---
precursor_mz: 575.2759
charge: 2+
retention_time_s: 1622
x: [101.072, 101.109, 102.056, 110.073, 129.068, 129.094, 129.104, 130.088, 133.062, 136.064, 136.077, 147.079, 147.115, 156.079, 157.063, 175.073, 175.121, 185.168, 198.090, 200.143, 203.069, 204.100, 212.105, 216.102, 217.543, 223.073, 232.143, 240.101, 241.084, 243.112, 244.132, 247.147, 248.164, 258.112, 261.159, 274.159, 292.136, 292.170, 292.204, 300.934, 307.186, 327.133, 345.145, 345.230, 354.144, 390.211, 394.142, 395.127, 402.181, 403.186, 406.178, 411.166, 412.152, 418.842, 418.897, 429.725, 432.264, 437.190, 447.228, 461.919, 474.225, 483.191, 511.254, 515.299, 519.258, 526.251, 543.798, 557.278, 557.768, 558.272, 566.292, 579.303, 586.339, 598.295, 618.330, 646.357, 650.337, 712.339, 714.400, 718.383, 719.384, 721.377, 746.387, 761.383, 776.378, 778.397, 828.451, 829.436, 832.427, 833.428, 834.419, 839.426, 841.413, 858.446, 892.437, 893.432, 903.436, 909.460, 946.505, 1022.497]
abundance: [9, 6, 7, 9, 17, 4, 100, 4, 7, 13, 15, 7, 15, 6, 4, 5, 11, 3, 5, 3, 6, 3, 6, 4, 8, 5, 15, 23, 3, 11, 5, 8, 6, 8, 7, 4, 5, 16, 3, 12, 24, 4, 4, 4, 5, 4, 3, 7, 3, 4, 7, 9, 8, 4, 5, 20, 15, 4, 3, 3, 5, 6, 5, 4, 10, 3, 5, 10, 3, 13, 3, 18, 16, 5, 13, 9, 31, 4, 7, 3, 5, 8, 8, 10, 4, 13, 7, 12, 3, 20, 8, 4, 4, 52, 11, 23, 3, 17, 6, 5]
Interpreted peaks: 175.121 = y1, 232.143 = y2, 345.230 = y3, 432.264 = y4, 579.303 = y5, 650.337 = y6, 721.377 = y7, 778.397 = y8, 892.437 = y9, 258.112 = b2, 515.299 = y5-CH4SO, 586.339 = y6-CH4SO, 714.400 = y8-CH4SO, 240.101 = b2-H2O, 241.084 = b2-NH3, 354.144 = b3-H2O, 411.166 = b4-H2O, 412.152 = b4-NH3, 483.191 = b5-NH3, 102.056 = a1, 243.112 = int NGA, 101.072 = Q immonium
Likeliest peptide: EQNGAAM[+15.9949]SLGR (prob. 99%)
Bonds covered: 9 of 10; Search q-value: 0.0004; Residues the ladder does not order: E1-Q2

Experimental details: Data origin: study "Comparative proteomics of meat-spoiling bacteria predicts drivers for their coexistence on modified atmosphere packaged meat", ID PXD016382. Sample conditions: material: bacterial cells; medium: meat simulation medium; time: exponential growth phase. Peptides were generated by digestion with trypsin. Which instrument and fragmentation? Q Exactive HF-X and HCD.